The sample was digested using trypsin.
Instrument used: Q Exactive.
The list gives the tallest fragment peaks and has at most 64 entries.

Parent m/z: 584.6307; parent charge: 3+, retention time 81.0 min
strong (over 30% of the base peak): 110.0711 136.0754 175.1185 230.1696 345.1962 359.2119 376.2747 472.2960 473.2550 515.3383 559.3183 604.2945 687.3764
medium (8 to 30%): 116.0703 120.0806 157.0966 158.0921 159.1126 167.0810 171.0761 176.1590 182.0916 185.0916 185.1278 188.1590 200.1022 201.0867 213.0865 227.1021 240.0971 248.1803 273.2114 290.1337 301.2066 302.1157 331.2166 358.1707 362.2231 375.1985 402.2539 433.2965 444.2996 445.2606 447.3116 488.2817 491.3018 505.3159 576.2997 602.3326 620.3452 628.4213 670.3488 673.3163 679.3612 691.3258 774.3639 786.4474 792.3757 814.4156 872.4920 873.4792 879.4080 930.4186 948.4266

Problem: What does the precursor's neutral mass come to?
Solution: With 1.00728 as the proton mass, (m/z − 1.00728) × 3 = 1750.870 Da.

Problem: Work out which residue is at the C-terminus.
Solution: Arginine, symbol R.

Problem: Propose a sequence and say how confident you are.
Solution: [TMT6plex]-DQMSTSSVQALAER
Confidence: confident
Competing matches: none in contention

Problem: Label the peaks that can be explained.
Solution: y1-17 at 158.09, y1 at 175.12, internal AL at 185.13, internal QA at 200.10, internal AE at 201.09, intact tag at 230.17, b1 at 345.20, y3-17 at 358.17, y3 at 375.20, a2 at 445.26, b2 at 473.26, y4 at 488.28, y5 at 559.32, a3 at 576.30, b3 at 604.29, y6-17 at 670.35, b4-18 at 673.32, y6 at 687.38, b4 at 691.33, b5-18 at 774.36, y7 at 786.45, b5 at 792.38, y8 at 873.48, b6 at 879.41, b7-18 at 948.43

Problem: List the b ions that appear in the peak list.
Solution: b1, b2, b3, b4, b5 and b6.